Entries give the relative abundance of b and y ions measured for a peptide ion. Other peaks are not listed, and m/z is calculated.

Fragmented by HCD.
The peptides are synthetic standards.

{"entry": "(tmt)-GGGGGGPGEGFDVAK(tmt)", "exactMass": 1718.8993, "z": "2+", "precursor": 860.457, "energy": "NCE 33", "mass_to_charge": [546.381, 1174.533, 376.276, 447.313, 865.498, 855.416, 572.299, 515.278, 1148.615, 1273.601, 1344.638, 661.408, 458.256, 912.437, 287.192, 726.373, 1059.506, 344.213, 401.235, 1205.636, 1433.722, 808.477, 1051.562, 1262.658, 994.541, 1319.679, 1376.701, 669.352, 574.811], "abundance": [100, 96, 65, 57, 49, 48, 45, 25, 25, 22, 22, 20, 16, 15, 14, 14, 12, 11, 10, 9, 8, 7, 7, 7, 6, 6, 5, 4, 2], "assignment": ["y3", "b12", "y1", "y2", "y6", "b9", "b6", "b5", "y9", "b13", "b14", "y4", "b4", "b10", "b1", "b8", "b11", "b2", "b3", "y10", "y14", "y5", "y8", "y11", "y7", "y12", "y13", "b7", "y9²⁺"]}

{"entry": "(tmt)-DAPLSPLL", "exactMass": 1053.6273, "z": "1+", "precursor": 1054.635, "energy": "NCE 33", "mass_to_charge": [713.403, 416.234, 626.371, 345.197, 513.287, 342.239, 923.540, 639.408, 429.271, 710.445, 810.456, 245.186], "abundance": [100, 83, 63, 48, 26, 23, 15, 13, 10, 5, 4, 3], "assignment": ["b5", "b2", "b4", "b1", "b3", "y3", "b7", "y6", "y4", "y7", "b6", "y2"]}

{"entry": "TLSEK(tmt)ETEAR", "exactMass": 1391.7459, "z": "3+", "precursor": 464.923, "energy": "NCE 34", "mass_to_charge": [589.814, 246.156, 215.139, 481.777, 546.298, 175.119, 476.246, 605.289, 646.356, 375.199], "abundance": [100, 9, 8, 8, 8, 4, 4, 4, 4, 1], "assignment": ["y8²⁺", "y2", "b2", "y6²⁺", "y7²⁺", "y1", "y4", "y5", "y9²⁺", "y3"]}

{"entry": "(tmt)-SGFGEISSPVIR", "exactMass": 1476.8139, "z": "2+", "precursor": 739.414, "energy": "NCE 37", "mass_to_charge": [707.356, 175.119, 994.504, 771.472, 907.472, 1161.626, 820.440, 957.536, 317.202, 1190.625, 484.324, 521.292, 374.224, 658.388, 578.314, 1104.605, 571.356, 288.203, 900.515, 1091.557, 387.271], "abundance": [100, 94, 47, 39, 36, 34, 31, 29, 28, 28, 25, 23, 20, 17, 16, 14, 13, 11, 7, 3, 2], "assignment": ["b5", "y1", "b8", "y7", "b7", "y11", "b6", "y9", "b1", "b10", "y4", "b3", "b2", "y6", "b4", "y10", "y5", "y2", "y8", "b9", "y3"]}

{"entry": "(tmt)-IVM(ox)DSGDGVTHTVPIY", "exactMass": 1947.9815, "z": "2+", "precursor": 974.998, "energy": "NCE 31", "mass_to_charge": [729.858, 679.335, 392.218, 779.393, 1220.603, 1119.555, 963.465, 343.254, 704.385, 442.323, 1020.487, 295.165, 491.286, 729.393, 827.919, 791.417, 589.358, 1458.710], "abundance": [100, 55, 52, 30, 29, 27, 25, 21, 20, 12, 12, 9, 9, 9, 9, 7, 5, 4], "assignment": ["b12²⁺", "b11²⁺", "y3", "b13²⁺", "b10", "b9", "b7", "b1", "b4", "b2", "b8", "y2", "y4", "y6", "b14²⁺", "b5", "b3", "b12"]}

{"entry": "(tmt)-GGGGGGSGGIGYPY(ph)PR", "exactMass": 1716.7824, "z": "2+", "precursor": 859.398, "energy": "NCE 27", "mass_to_charge": [612.254, 1106.543, 832.339, 886.458, 943.479, 272.172, 775.317, 773.374, 1446.625, 175.119, 716.352, 287.192, 515.278, 659.331, 945.423, 344.213, 458.256, 572.299, 1059.466, 1002.444], "abundance": [100, 76, 44, 42, 29, 24, 22, 14, 14, 10, 10, 9, 9, 9, 9, 8, 7, 7, 7, 6], "assignment": ["y4", "b12", "y6", "b10", "b11", "y2", "y5", "b9", "b14", "y1", "b8", "b1", "b5", "b7", "y7", "b2", "b4", "b6", "y9", "y8"]}

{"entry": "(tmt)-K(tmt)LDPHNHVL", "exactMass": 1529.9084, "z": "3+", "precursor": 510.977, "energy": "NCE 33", "mass_to_charge": [408.273, 582.351, 525.329, 650.880, 716.384, 815.539, 368.229, 231.170, 456.800, 482.272], "abundance": [100, 33, 14, 9, 8, 6, 4, 3, 2, 2], "assignment": ["b3²⁺", "b6²⁺", "b5²⁺", "b7²⁺", "y6", "b3", "y3", "y2", "b4²⁺", "y4"]}

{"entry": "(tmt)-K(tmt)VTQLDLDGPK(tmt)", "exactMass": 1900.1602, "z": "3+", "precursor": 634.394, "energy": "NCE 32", "mass_to_charge": [572.361, 686.416, 530.350, 458.305, 645.377, 758.461, 514.847, 628.903, 473.328, 394.276, 714.927, 376.276, 986.572, 343.752, 1143.714, 237.168, 1215.678, 294.218, 587.428, 915.603, 1371.825, 787.544, 1114.631, 265.679, 1028.687, 1314.747, 1428.846], "abundance": [100, 75, 71, 30, 26, 22, 18, 18, 15, 12, 12, 9, 8, 7, 6, 5, 5, 4, 4, 4, 4, 3, 2, 1, 1, 1, 1], "assignment": ["b6²⁺", "b8²⁺", "y3", "b4²⁺", "y4", "y5", "b5²⁺", "b7²⁺", "y2", "b3²⁺", "b9²⁺", "y1", "y7", "b2²⁺", "b6", "y2²⁺", "y9", "b1²⁺", "b1", "b4", "b8", "b3", "y8", "y3²⁺", "b5", "y10", "b9"]}

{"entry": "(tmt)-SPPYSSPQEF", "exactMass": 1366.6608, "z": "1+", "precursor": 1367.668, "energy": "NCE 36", "mass_to_charge": [317.202, 1051.473, 520.240, 761.403, 674.371, 848.435, 954.420, 414.255, 166.086, 1073.547, 1202.589], "abundance": [100, 81, 51, 51, 37, 26, 17, 13, 8, 8, 7], "assignment": ["b1", "y9", "y4", "b5", "b4", "b6", "y8", "b2", "y1", "b8", "b9"]}